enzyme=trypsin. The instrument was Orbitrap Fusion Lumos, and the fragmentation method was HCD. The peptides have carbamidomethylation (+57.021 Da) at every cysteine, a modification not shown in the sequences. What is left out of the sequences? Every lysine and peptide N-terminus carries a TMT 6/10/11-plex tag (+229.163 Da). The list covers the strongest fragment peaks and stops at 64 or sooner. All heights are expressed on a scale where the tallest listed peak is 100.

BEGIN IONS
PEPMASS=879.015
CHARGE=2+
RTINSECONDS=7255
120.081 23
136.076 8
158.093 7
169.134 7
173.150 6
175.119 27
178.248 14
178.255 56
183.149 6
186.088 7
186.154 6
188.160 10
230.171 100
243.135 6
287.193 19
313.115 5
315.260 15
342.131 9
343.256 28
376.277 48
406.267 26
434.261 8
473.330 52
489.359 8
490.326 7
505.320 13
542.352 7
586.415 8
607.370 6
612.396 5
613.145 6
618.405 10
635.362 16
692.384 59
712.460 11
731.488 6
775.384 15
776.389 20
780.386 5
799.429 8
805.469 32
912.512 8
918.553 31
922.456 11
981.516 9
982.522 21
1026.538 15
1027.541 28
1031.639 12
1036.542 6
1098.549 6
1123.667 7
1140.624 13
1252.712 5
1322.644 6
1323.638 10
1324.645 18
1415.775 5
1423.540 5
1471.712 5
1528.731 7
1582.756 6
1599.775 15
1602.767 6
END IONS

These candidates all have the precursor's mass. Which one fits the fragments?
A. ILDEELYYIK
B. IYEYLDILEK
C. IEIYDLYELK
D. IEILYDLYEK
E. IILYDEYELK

Answer: B, IYEYLDILEK. Matched fragment ions of the b and y series: 3 for A, 8 for B, 4 for C, 4 for D and 4 for E.

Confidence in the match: secure
Ions assigned: 376.277 = y_1, 505.320 = y_2, 618.405 = y_3, 731.488 = y_4, 343.256 = b_1, 635.362 = b_3, 1026.538 = b_6, 1252.712 = b_8, 315.260 = a_1, 607.370 = a_3, 136.076 = imm. Y, 230.171 = whole tag
Probably co-isolated: GFPEDFLQAFAER, charge 2, m/z 878.45; its peaks: 175.119 = y_1, 434.261 = b_2, 775.384 = b_5, 922.456 = b_6, 981.516 = y_8, 1322.644 = y_11